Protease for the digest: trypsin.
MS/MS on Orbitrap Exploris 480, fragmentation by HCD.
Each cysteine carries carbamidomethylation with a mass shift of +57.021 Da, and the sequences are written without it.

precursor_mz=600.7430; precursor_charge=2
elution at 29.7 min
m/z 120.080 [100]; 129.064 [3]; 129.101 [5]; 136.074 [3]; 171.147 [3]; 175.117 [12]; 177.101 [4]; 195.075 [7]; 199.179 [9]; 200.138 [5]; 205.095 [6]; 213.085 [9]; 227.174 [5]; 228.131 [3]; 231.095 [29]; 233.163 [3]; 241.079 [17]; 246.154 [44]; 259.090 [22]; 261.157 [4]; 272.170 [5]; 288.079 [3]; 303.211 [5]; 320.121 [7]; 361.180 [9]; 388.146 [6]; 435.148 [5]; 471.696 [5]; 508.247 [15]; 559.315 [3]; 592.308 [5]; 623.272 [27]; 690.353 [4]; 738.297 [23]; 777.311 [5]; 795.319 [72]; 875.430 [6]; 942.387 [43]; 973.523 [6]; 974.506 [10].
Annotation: 175.117: y1 | 246.154: y2 | 361.180: y3 | 508.247: y4 | 623.272: y5 | 738.297: y6 | 795.319: y7 | 942.387: y8 | 471.696: y8++ | 259.090: b2 | 777.311: y7-H2O | 241.079: b2-H2O | 388.146: b3-H2O | 231.095: a2 | 177.101: int. FG-CO | 205.095: int. FG | 288.079: int. GDD | 320.121: int. FGD | 435.148: int. FGDD | 120.080: F immonium
Candidate sequences: {"EEFGDDFDAR": "almost certain"}
Modified residues: none; Chemical formula: C51H69N13O21; Theoretical neutral mass: 1199.4731 Da; Precursor mass error: -1.4 ppm; Intensity explained: 81%; Backbone bonds with an ion: 8 of 9; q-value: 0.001; Neutral mass: 1199.471 Da; Cleavage: one end was not made by the enzyme; Order taken from the database: none